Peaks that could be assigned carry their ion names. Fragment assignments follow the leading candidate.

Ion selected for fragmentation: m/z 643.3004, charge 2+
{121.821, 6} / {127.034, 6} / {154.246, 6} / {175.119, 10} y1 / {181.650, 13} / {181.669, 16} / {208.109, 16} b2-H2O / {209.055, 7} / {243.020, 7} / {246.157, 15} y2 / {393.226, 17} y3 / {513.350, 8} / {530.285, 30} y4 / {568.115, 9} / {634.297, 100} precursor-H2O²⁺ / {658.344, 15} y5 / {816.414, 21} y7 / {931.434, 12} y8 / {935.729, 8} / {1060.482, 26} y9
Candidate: QPEDGTQHFAR
Reliability: near certain, 99%
Mods: none | Formula: C54H80N18O19 | Calculated mass: 1284.5847 Da | Precursor error: +1.2 ppm | Bonds covered: 8 of 10 | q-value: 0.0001 | Source protein: Polyphosphate kinase (ppk, P9WHV9) | Precursor neutral mass: 1284.586 Da | Order taken from the database: Q1-P2, G5-T6

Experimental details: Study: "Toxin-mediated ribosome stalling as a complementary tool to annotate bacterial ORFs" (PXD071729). The analysed material came from Mycobacterium tuberculosis H37Rv. The protein sample was treated with trypsin for digestion. Spectra from Orbitrap Eclipse.